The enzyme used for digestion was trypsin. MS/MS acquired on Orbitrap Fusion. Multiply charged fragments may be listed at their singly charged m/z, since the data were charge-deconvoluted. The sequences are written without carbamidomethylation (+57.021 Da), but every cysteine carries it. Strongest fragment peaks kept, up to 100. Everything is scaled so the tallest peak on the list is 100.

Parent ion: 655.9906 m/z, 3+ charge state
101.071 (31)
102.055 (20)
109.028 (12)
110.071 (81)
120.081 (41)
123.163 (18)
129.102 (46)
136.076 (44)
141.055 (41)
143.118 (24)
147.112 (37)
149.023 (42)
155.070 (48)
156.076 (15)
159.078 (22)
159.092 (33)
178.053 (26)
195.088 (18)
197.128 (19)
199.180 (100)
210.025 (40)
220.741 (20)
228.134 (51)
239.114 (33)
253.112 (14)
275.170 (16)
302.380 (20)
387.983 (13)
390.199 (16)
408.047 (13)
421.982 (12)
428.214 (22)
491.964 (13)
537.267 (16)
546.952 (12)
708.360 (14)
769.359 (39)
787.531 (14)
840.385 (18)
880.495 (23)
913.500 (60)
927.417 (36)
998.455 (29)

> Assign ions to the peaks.
y1 +K at 147.112 | y3 +GA at 275.170 | y4 +D at 390.199 | y5 +F at 537.267 | y7 +TM at 769.359 | y8 +A at 840.385 | y9 +S at 927.417 | y10 +A at 998.455 | b2 +VQ at 228.134 | b4 +EA at 428.214 | y1-H2O at 129.102 | imm Q at 101.071 | imm E at 102.055 | imm F at 120.081

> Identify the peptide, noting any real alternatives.
VQEAIQEGIASATMFDGAK
Confidence in the match: secure

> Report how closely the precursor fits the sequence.
-0.7 ppm, based on a calculated m/z of 655.9911.